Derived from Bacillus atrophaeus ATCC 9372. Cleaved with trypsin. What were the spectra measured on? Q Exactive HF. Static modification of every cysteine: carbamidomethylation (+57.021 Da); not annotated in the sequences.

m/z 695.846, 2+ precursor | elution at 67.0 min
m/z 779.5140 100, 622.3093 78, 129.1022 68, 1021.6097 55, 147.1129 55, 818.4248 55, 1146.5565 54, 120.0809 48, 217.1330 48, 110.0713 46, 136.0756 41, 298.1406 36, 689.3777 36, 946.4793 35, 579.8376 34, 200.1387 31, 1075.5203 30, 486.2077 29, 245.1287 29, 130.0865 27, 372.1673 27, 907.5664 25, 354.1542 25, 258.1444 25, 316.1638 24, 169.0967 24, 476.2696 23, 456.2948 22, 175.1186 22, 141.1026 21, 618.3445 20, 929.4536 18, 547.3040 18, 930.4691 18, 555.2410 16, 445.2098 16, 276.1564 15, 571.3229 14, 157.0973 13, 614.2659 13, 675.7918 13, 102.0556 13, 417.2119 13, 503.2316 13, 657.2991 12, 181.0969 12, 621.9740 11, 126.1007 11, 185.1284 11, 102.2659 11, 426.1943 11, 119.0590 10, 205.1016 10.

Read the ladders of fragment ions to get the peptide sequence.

The precursor m/z of 695.846 at charge 2+ translates to a neutral mass of 1389.677 Da.

The y ions, taken from the C-terminus, build up from water plus a proton (19.018):
y1 147.1129: +128.0951 = K
y2 276.1564: +129.0435 = E
y4 476.2696: +200.1132 = a gap consistent with L/I + S, or T + V
y5 547.3040: +71.0344 = A
y6 618.3445: +71.0405 = A
y7 689.3777: +71.0332 = A
y8 818.4248: +129.0471 = E
y9 946.4793: +128.0545 = Q
y10 1075.5203: +129.0410 = E
y11 1146.5565: +71.0362 = A
Between the last y ion and the whole peptide (MH+): 244.13 = a gap consistent with F + P, or L/I + M

Series: b; read from: N-terminus; start: a proton (1.007):
b2 245.1287: +244.1214 = a gap consistent with F + P, or L/I + M
b3 316.1638: +71.0351 = A
b4 445.2098: +129.0460 = E

Partial sequence: <gap 244.1214>AEQEAAA<gap 200.1132>EK.

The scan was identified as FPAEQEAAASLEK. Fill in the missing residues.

- FP: calculated 244.121, observed 244.1214
- SL: calculated 200.116, observed 200.1132
Peptide mass: 1389.678 Da (calculated).

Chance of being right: 99%
Peak assignments:
147.1129,y1
276.1564,y2
476.2696,y4
547.3040,y5
618.3445,y6
689.3777,y7
818.4248,y8
946.4793,y9
1075.5203,y10
1146.5565,y11
622.3093,y12 2+
245.1287,b2
316.1638,b3
445.2098,b4
129.1022,y1-H2O
130.0865,y1-NH3
258.1444,y2-H2O
929.4536,y9-NH3
217.1330,a2
417.2119,a4
141.1026,internal-PA-CO
169.0967,internal-PA
298.1406,internal-PAE
426.1943,internal-PAEQ
555.2410,internal-PAEQE
102.0556,immonium E
120.0809,immonium F